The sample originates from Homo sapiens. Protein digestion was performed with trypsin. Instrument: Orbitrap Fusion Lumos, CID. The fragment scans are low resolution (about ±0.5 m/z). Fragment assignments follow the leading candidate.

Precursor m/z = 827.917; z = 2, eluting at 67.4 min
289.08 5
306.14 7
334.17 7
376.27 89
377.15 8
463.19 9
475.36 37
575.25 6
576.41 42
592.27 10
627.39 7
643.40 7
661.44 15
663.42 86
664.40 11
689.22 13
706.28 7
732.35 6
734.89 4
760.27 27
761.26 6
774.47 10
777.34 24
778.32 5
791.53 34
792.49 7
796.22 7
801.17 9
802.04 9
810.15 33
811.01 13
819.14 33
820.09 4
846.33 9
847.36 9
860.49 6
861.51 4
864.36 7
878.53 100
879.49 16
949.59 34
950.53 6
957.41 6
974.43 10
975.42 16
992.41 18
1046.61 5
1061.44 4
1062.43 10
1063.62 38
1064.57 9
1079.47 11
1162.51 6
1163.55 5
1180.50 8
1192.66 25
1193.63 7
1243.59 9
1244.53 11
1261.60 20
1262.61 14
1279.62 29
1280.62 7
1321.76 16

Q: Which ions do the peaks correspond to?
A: y(1) +K[+229.1629] (376.27), y(2) +V (475.36), y(3) +T (576.41), y(4) +S (663.42), y(5) +Q (791.53), y(6) +S (878.53), y(7) +A (949.59), y(8) +N (1063.62), y(9) +E (1192.66), y(10) +E (1321.76), y(10)^2 (661.44), y(11)^2 +F (734.89), b(2) +WF (334.17), b(3) +E (463.19), b(4) +E (592.27), b(5) +N (706.28), b(6) +A (777.34), b(7) +S (864.36), b(8) +Q (992.41), b(9) +S (1079.47), b(10) +T (1180.50), b(11) +V (1279.62), y(5)-NH3 (774.47), y(6)-H2O (860.49), y(8)-NH3 (1046.61), b(4)-NH3 (575.25), b(5)-NH3 (689.22), b(6)-NH3 (760.27), b(7)-H2O (846.33), b(8)-H2O (974.43), b(8)-NH3 (975.42), b(9)-H2O (1061.44), b(9)-NH3 (1062.43), b(10)-H2O (1162.51), b(11)-H2O (1261.60), a(2) (306.14), prec-H2O^2 (819.14), y(1) 13C (377.15), y(4) 13C (664.40), b(6)-NH3 13C (761.26), b(6) 13C (778.32), y(5) 13C (792.49), y(6) 13C (879.49), y(7) 13C (950.53), y(8) 13C (1064.57), y(9) 13C (1193.63), b(11)-H2O 13C (1262.61), b(11) 13C (1280.62)

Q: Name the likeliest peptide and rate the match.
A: WFEENASQSTVK[+229.1629] 0.99

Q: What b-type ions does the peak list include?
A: b2, b3, b4, b5, b6, b7, b8, b9, b10 and b11.

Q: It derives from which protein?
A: Interleukin enhancer-binding factor 2 (ILF2, Q12905), residues 210 to 221.

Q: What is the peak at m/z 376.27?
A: m/z 376.27 is identified as y(1), representing the last residue (K), charge 1+.

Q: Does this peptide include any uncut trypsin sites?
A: None.